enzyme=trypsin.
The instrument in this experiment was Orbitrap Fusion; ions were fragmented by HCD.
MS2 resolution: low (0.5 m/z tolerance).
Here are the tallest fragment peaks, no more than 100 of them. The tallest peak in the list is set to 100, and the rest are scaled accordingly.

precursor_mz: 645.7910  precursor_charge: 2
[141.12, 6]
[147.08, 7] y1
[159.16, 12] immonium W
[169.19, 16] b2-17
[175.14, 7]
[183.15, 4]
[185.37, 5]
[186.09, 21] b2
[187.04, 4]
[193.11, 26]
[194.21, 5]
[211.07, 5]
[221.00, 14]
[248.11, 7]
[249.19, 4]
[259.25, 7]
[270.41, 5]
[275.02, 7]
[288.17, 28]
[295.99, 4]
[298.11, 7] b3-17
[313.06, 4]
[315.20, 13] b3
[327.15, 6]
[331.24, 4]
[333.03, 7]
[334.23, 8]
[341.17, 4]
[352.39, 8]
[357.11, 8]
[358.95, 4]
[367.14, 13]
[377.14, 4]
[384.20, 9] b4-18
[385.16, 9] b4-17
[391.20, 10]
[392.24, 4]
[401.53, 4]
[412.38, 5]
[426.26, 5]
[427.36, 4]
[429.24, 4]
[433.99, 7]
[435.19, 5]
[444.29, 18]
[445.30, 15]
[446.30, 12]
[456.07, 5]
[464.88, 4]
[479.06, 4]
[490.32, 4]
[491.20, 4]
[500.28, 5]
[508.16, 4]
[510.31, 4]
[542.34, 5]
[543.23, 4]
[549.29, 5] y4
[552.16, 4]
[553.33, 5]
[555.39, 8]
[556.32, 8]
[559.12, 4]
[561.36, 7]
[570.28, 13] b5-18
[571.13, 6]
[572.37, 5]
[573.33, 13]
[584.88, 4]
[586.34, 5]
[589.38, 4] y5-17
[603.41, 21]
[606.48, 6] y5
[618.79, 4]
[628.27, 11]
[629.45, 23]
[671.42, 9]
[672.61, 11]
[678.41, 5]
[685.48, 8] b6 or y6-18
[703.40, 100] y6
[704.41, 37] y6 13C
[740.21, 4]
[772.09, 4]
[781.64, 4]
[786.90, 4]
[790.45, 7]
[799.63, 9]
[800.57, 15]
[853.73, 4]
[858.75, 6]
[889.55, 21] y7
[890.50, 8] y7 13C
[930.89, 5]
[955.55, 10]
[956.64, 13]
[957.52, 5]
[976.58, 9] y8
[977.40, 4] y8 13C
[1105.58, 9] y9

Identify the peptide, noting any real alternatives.
ANESWPGDTWK (confidence 99%)

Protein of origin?
Dehydrogenase (BK022_18175, A0A1S1P2Q2), residues 240 to 250 (not unique: other genes encoding it, 1).